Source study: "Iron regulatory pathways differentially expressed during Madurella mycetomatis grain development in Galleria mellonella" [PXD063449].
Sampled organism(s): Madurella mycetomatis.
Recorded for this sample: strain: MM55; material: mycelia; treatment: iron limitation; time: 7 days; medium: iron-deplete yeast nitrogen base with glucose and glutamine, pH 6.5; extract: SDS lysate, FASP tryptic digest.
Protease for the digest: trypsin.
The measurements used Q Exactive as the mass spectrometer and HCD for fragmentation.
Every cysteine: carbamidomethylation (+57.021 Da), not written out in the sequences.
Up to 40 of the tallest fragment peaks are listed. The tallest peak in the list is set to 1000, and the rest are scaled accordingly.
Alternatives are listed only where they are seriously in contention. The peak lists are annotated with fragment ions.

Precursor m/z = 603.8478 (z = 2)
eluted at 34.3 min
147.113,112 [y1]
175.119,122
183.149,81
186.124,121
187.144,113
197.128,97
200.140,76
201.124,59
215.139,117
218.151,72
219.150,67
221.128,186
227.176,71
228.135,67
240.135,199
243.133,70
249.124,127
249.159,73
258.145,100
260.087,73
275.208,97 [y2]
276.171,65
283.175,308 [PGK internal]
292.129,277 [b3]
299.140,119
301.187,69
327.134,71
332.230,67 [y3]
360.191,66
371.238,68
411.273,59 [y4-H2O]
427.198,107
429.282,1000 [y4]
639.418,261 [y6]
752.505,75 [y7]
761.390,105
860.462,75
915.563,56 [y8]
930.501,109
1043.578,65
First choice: AGYYLPIPGKK (99%)
PTMs: none
Mass error: +0.2 ppm
Explained intensity: 45%
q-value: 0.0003
Source protein: Isopenicillin N synthase (MMYC01_200574, A0A175WGJ3)
Protein's organism: Madurella mycetomatis
Measured neutral mass: 1205.681 Da